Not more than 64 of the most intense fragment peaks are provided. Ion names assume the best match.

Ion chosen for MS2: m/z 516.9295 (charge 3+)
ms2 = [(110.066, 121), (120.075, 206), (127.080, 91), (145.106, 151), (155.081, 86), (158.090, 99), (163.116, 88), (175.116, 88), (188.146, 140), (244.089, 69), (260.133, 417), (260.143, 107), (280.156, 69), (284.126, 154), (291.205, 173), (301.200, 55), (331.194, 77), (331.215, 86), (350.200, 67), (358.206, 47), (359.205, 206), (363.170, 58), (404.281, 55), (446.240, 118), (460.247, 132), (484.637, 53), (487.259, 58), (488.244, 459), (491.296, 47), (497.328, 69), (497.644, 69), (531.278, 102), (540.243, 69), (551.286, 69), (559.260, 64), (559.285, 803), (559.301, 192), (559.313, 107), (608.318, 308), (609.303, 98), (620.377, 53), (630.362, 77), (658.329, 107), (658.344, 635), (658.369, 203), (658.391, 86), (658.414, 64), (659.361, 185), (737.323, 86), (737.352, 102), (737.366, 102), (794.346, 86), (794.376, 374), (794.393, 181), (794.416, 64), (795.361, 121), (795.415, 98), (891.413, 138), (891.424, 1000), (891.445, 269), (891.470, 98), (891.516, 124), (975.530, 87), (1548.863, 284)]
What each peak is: 175.116 y1 +R, 551.286 y4 +FQT, 608.318 y5 +G, 737.352 y6 +E, 794.376 y7 +G, 891.424 y8 +P, 531.278 y10++ +AV, 260.133 b1 +[iTRAQ4plex]-D, 359.205 b2 +V, 488.244 b3 +E, 559.285 b4 +A, 658.344 b5 +V, 158.090 y1-NH3, 794.416 b7-H2O, 331.215 a2, 460.247 a3, 155.081 int. PG, 244.089 int. GEG
Call: [iTRAQ4plex]-DVEAVPGEGFQTR
Confidence: 99%
Close rivals: none
Mods: an iTRAQ 4-plex tag on the N-terminus
Formula: C64[13C]3H105N18[15N]O23
Calculated mass: 1547.7702 Da
Intensity explained: 50%
Bond coverage: 10 of 12
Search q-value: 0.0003
Measured neutral mass: 1547.767 Da
Residues whose order the peaks leave open: F10-T12

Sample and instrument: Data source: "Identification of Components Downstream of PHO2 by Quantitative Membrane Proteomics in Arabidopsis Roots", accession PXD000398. Sample: Arabidopsis thaliana. Digestion was done with trypsin. Data acquired on TripleTOF 5600.